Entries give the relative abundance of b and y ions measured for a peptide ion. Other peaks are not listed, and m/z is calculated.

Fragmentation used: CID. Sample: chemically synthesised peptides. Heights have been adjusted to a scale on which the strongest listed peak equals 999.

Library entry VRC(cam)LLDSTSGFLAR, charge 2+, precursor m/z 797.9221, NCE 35
246.1561 10 y2
256.1768 20 b2
359.2401 10 y3
416.2075 20 b3
506.3085 10 y4
529.2915 20 b4
563.3300 30 y5
642.3755 50 b5
650.3621 40 y6
748.3879 20 y13++
751.4097 50 y7
757.4025 929 b6
838.4418 999 y8
844.4346 20 b7
945.4822 20 b8
953.4687 180 y9
1032.5143 20 b9
1066.5527 120 y10
1089.5358 50 b10
1179.6368 60 y11
1236.6041 60 b11
1339.6675 100 y12
1349.6882 30 b12
1420.7253 70 b13

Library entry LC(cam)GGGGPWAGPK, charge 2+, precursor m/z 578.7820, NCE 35
274.1220 240 b2
301.1870 50 y3
331.1435 30 b3
372.2242 30 y4
388.1649 10 b4
445.1864 20 b5
502.2079 20 b6
522.2400 300 y11++
655.3562 50 y6
712.3777 60 y7
769.3992 70 y8
785.3399 20 b8
826.4206 90 y9
856.3770 30 b9
883.4421 999 y10
913.3985 10 b10
1043.4728 10 y11

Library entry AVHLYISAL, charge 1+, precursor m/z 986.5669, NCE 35
290.1711 33 y3
308.1717 78 b3
421.2558 211 b4
584.3191 500 b5
679.4025 33 y6
697.4032 999 b6
784.4352 422 b7
816.4614 144 y7
855.4723 744 b8

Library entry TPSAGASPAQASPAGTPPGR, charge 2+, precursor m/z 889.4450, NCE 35
329.1932 30 y3
357.1768 20 b4
414.1983 20 b5
426.2459 719 y4
455.7407 20 y10++
485.2354 60 b6
527.2936 60 y5
555.2885 30 y12++
572.2675 140 b7
584.3151 100 y6
603.8149 80 y13++
647.3309 60 y14++
655.3522 20 y7
711.3602 30 y16++
740.3574 40 b9
746.8788 80 y17++
752.4050 490 y8
790.3948 140 y18++
838.9212 60 y19++
839.4370 440 y9
868.4159 60 b10
910.4741 240 y10
939.4531 120 b11
1026.4851 130 b12
1038.5327 110 y11
1109.5698 40 y12
1194.5750 50 b14
1206.6226 999 y13
1251.5964 30 b15
1293.6545 360 y14
1352.6440 420 b16
1364.6917 60 y15
1421.7131 120 y16
1492.7502 20 y17
1579.7823 20 y18

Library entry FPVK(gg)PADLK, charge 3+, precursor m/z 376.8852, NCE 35
147.1128 30 y1
245.1284 70 b2
260.1969 539 y2
272.1605 160 y5++
293.6710 999 b4++
342.1974 110 b5++
344.1969 80 b3
393.2294 100 y6++
435.2294 529 b7++
442.7636 160 y7++
446.2609 80 y4
491.2900 290 y8++
543.3137 649 y5
586.3348 120 b4

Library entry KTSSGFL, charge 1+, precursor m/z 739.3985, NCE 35
230.1499 20 b2
279.1703 60 y2
317.1819 50 b3
336.1918 40 y3
404.2140 60 b4
423.2238 50 y4
461.2354 140 b5
510.2558 110 y5
608.3038 999 b6
611.3035 280 y6

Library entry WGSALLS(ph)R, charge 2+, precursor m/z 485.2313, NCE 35
175.1190 280 y1
244.1080 919 b2
284.6464 60 y4++
320.1649 20 y5++
331.1401 679 b3
342.1173 839 y2
363.6809 160 y6++
392.1917 250 y7++
402.1772 519 b4
455.2014 699 y3
515.2612 579 b5
568.2855 599 y4
628.3453 719 b6
639.3226 549 y5
726.3546 999 y6
783.3760 539 y7
795.3437 50 b7

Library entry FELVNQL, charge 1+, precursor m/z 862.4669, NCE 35
260.1605 20 y2
277.1183 80 b2
374.2034 380 y3
390.2024 200 b3
473.2718 170 y4
489.2708 180 b4
586.3559 589 y5
603.3137 310 b5
715.3985 70 y6
731.3723 999 b6

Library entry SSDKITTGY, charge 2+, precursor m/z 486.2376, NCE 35
175.0713 250 b2
182.0812 579 y1
239.1026 609 y2
290.0983 70 b3
340.1503 539 y3
395.7007 60 b8++
399.2056 20 y7++
418.1932 190 b4
441.1980 370 y4
442.7216 60 y8++
531.2773 400 b5
554.2820 220 y5
632.3250 759 b6
682.3770 210 y6
733.3727 739 b7
790.3941 839 b8
797.4039 999 y7
884.4360 50 y8